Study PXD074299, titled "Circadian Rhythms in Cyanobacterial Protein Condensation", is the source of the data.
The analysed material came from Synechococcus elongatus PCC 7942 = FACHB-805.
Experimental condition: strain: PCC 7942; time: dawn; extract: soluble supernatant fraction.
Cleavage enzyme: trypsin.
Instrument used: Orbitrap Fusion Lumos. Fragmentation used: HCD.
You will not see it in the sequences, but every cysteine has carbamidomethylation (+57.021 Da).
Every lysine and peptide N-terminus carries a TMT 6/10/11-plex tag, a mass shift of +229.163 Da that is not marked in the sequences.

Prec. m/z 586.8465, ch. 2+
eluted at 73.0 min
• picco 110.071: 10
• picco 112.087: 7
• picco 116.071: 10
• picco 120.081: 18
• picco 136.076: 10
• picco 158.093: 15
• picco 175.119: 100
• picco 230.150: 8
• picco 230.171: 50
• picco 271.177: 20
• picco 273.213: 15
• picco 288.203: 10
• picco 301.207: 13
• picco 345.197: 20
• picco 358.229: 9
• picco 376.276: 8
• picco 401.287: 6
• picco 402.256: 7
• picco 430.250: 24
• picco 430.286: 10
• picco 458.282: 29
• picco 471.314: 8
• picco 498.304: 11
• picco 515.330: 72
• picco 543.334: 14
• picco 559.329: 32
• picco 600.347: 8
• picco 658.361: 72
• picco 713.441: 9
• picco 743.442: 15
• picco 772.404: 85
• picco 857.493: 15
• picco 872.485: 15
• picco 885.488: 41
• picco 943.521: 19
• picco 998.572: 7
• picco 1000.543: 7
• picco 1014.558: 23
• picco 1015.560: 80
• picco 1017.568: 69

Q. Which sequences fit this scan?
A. AELDNLIR
Reliability: high, 99%

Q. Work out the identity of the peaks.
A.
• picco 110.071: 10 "n/a"
• picco 112.087: 7 "imm(R-NH3)"
• picco 116.071: 10 "n/a"
• picco 120.081: 18 "n/a"
• picco 136.076: 10 "n/a"
• picco 158.093: 15 "y1-NH3"
• picco 175.119: 100 "y1"
• picco 230.150: 8 "n/a"
• picco 230.171: 50 "cleaved tag"
• picco 271.177: 20 "y2-NH3"
• picco 273.213: 15 "a1"
• picco 288.203: 10 "y2"
• picco 301.207: 13 "b1"
• picco 345.197: 20 "n/a"
• picco 358.229: 9 "n/a"
• picco 376.276: 8 "n/a"
• picco 401.287: 6 "y3"
• picco 402.256: 7 "a2"
• picco 430.250: 24 "b2"
• picco 430.286: 10 "n/a"
• picco 458.282: 29 "n/a"
• picco 471.314: 8 "n/a"
• picco 498.304: 11 "y4-NH3"
• picco 515.330: 72 "y4"
• picco 543.334: 14 "b3"
• picco 559.329: 32 "n/a"
• picco 600.347: 8 "n/a"
• picco 658.361: 72 "b4"
• picco 713.441: 9 "n/a"
• picco 743.442: 15 "y6"
• picco 772.404: 85 "b5"
• picco 857.493: 15 "a6"
• picco 872.485: 15 "y7"
• picco 885.488: 41 "b6"
• picco 943.521: 19 "n/a"
• picco 998.572: 7 "b7"
• picco 1000.543: 7 "n/a"
• picco 1014.558: 23 "n/a"
• picco 1015.560: 80 "n/a"
• picco 1017.568: 69 "n/a"

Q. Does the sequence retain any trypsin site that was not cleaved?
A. Missed sites: 0.